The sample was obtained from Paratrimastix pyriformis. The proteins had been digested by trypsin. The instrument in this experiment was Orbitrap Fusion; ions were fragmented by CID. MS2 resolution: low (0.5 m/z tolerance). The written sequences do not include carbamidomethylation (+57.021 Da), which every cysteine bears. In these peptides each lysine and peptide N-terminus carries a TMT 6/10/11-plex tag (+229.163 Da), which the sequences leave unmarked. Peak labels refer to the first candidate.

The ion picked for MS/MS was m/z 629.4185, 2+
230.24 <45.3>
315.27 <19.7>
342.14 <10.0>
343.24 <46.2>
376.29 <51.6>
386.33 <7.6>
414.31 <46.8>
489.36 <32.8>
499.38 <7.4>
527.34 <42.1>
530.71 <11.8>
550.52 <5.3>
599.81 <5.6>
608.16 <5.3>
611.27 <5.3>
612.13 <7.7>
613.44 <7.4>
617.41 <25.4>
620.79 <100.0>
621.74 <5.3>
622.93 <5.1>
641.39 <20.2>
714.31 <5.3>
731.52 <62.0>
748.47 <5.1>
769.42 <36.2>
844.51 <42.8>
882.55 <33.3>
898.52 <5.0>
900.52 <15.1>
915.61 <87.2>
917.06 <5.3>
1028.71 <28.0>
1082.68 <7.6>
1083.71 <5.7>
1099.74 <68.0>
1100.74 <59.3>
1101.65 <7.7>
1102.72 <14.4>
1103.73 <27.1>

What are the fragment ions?
* 376.29 = y1 +K
* 489.36 = y2 +L
* 617.41 = y3 +Q
* 731.52 = y4 +N
* 844.51 = y5 +L
* 915.61 = y6 +A
* 343.24 = b1 +L
* 414.31 = b2 +A
* 527.34 = b3 +L
* 641.39 = b4 +N
* 769.42 = b5 +Q
* 882.55 = b6 +L
* 898.52 = y6-NH3
* 315.27 = a1
* 386.33 = a2
* 499.38 = a3
* 613.44 = a4
* 620.79 = precursor-H2O^2

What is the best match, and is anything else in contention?
LALNQLK
Reliability: 99%
Other contenders: none

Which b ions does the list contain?
b1, b2, b3, b4, b5 and b6.

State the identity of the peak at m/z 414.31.
The peak at m/z 414.31 comes from b2, that is, the first 2 residues (LA), charge 1+.

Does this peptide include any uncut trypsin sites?
None.

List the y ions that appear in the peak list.
y1, y2, y3, y4, y5 and y6.